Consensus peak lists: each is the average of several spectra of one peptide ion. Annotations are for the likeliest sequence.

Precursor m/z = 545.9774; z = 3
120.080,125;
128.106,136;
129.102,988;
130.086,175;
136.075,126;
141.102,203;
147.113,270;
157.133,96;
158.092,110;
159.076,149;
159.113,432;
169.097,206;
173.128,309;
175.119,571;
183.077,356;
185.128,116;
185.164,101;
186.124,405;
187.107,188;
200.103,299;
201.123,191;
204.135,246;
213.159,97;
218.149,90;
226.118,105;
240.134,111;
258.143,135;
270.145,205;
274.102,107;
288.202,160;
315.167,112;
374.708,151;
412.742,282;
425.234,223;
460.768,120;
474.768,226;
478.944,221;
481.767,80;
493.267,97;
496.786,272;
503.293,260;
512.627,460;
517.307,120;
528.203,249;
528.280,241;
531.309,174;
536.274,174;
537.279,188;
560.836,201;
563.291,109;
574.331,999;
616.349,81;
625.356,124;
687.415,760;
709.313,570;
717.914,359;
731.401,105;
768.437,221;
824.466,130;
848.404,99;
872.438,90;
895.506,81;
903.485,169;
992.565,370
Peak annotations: 175.119 = y1, 288.202 = y2, 503.293 = y4, 574.331 = y5, 687.415 = y6, 824.466 = y7, 412.742 = y7 2+, 895.506 = y8, 992.565 = y9, 496.786 = y9 2+, 560.836 = y10 2+, 625.356 = y11 2+, 201.123 = b2, 731.401 = b13 2+, 158.092 = y1-NH3, 616.349 = y11-H2O 2+, 173.128 = a2
Ranked matches:
1. VTK(cm)EKPAHLAQSIR	99%
Elemental formula: C71H122N22O22
Matched intensity: 34%
Source protein: Putative glucose-6-phosphate 1-epimerase (yeaD, P39173)
Protein positions: 277-290
Taxon: Escherichia coli
Order not fixed by the main ion series: V1-T2, Q11-S12

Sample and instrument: Sample: Escherichia coli. Fragmentation type: HCD.